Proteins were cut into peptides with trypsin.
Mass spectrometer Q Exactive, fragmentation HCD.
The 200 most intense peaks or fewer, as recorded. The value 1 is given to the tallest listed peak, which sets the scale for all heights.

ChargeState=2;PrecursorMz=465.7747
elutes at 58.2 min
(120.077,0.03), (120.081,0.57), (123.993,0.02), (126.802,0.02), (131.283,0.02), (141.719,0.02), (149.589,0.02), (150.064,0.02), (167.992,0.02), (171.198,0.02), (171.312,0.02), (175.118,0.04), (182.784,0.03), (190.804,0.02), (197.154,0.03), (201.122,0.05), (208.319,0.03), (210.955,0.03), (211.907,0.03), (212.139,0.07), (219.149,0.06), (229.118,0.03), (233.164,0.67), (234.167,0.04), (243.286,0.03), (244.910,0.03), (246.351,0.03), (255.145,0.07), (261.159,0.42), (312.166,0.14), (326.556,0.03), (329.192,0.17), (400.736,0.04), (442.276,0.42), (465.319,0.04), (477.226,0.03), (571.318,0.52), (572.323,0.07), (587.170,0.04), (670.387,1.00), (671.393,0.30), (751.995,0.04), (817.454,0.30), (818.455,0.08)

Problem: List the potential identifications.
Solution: LFVELGPR [near certain]

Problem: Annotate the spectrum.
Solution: 670.387 y6, 233.164 a2, 120.081 imm. F, 571.318 y5, 261.159 b2, 442.276 y4, 671.393 y6 iso1, 817.454 y7, 329.192 y3, 312.166 y3-NH3, 818.455 y7 iso1, 572.323 y5 iso1, 255.145 y2-NH3, 201.122 internal-VE-CO, 234.167 a2 iso1, 175.118 y1, 229.118 internal-VE

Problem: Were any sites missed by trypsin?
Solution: No missed cleavages.

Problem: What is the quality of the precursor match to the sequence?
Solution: The calculated value is m/z 465.7740, and the resulting error is +1.5 ppm.